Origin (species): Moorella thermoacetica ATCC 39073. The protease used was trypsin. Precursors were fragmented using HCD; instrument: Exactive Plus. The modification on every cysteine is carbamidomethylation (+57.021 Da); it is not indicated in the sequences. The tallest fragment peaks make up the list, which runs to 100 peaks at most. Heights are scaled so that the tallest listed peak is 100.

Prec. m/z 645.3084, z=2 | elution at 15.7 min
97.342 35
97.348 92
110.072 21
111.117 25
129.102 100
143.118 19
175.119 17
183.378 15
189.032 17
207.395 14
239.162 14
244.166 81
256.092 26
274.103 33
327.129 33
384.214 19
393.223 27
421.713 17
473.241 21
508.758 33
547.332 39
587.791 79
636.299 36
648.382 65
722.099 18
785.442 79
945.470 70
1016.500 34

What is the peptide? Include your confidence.
DGTACHTFRPK (confidence 99%)

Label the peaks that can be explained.
imm H at 110.072, y1-H2O at 129.102, y2 at 244.166, b3-H2O at 256.092, b3 at 274.103, b4-H2O at 327.129, y6-H2O(2+) at 384.214, y6(2+) at 393.223, y7(2+) at 473.241, y8(2+) at 508.758, y4 at 547.332, y10(2+) at 587.791, precursor-H2O(2+) at 636.299, y5 at 648.382, y6 at 785.442, y7 at 945.470, y8 at 1016.500

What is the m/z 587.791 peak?
At m/z 587.791: y10(2+), corresponding to the last 10 residues (GTACHTFRPK), charge 2+.

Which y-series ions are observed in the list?
y2, y4, y5, y6, y7, y8 and y10.

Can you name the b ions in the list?
b3.

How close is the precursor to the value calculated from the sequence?
The m/z should be 645.3064 in theory, so the error is +3.1 ppm.